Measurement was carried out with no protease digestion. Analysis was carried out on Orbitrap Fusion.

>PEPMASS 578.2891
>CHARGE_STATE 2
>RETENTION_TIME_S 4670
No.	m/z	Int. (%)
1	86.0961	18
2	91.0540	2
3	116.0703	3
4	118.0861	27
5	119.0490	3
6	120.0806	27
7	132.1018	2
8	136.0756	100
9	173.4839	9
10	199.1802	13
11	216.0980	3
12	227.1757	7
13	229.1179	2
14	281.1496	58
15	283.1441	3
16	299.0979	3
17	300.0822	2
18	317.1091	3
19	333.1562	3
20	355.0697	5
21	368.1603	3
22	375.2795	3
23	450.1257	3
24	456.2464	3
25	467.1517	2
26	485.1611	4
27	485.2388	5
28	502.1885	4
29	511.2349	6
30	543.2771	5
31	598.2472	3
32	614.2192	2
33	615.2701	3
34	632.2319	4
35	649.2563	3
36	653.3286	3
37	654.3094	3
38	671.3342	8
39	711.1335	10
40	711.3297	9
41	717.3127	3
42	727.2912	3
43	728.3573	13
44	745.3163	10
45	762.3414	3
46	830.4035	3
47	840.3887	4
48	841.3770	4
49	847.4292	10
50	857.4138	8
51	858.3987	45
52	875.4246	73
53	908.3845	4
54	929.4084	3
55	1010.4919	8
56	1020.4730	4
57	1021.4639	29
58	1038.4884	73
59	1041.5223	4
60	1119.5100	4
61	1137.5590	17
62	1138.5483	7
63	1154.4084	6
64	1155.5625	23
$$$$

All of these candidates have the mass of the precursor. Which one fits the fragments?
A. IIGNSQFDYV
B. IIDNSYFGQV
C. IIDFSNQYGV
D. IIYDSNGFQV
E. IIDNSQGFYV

Candidate E. Count of matched b and y ions: 6 for A, 6 for B, 4 for C, 4 for D and 11 for E.

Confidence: 0.99
Annotation:
immonium L/I 86.0961
y1 118.0861
immonium F 120.0806
immonium Y 136.0756
a2 199.1802
internal SQ 216.0980
b2 227.1757
internal ID 229.1179
y2 281.1496
internal DNS-H2O 299.0979
internal DNS 317.1091
internal QGF 333.1562
internal GFY 368.1603
b4 456.2464
y4 485.2388
b5 543.2771
b6-H2O 653.3286
b6-NH3 654.3094
b6 671.3342
b7-NH3 711.3297
b7 728.3573
a8 847.4292
b8-H2O 857.4138
b8-NH3 858.3987
b8 875.4246
y8 929.4084
a9 1010.4919
b9-H2O 1020.4730
b9-NH3 1021.4639
b9 1038.4884
parent 1155.5625